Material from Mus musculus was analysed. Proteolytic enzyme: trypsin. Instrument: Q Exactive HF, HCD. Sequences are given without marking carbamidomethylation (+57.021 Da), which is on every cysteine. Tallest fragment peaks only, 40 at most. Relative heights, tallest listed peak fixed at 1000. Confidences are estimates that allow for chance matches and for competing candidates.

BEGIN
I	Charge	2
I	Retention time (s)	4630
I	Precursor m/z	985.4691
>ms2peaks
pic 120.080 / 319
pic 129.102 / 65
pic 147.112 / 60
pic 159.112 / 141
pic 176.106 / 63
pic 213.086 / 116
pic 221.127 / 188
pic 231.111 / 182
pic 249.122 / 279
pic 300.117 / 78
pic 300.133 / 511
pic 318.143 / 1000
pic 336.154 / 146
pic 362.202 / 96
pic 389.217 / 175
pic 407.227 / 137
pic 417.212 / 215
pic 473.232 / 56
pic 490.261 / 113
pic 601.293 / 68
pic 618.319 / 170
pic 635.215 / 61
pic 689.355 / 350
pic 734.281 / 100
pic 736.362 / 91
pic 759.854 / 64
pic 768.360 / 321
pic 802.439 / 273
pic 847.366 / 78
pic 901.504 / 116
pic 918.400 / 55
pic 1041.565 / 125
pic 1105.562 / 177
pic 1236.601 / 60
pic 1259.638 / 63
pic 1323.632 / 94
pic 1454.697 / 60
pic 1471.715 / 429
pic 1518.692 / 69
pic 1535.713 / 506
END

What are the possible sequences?
  FTSVPDSMGM(ox)VLAQQNTK - 99%

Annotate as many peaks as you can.
| m/z | ion |
|---|---|
| 318.14 | b3-H2O |
| 1535.71 | y14 |
| 1471.72 | y14-CH4SO |
| 689.36 | y6 |
| 768.36 | y14^2 |
| 120.08 | immonium F |
| 249.12 | b2 |
| 802.44 | y7 |
| 417.21 | b4-H2O |
| 221.13 | a2 |
| 231.11 | b2-H2O |
| 1105.56 | y10 |
| 618.32 | y5 |
| 336.15 | b3 |
| 1041.57 | y10-CH4SO |
| 213.09 | int(PD) |
| 901.50 | y8 |
| 490.26 | y4 |
| 362.20 | y3 |
| 1323.63 | y12 |
| 736.36 | y14-CH4SO^2 |
| 300.12 | int(PDS) |
| 847.37 | b8-H2O |
| 1518.69 | y14-NH3 |
| 601.29 | y5-NH3 |
| 129.10 | y1-H2O |
| 759.85 | y14-NH3^2 |
| 1259.64 | y12-CH4SO |
| 635.22 | int(PDSMGM(ox)) |
| 147.11 | y1 |
| 1236.60 | y11 |
| 473.23 | y4-NH3 |

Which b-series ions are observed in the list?
b2 and b3.

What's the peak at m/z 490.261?
The signal at m/z 490.261 is annotated y4: the last 4 residues (QNTK), charge 1+.

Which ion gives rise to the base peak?
mz=318.143; ion=b3-H2O; description=the first 3 residues (FTS), charge 1+ after loss of water

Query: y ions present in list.
y1, y3, y4, y5, y6, y7, y8, y10, y11, y12 and y14.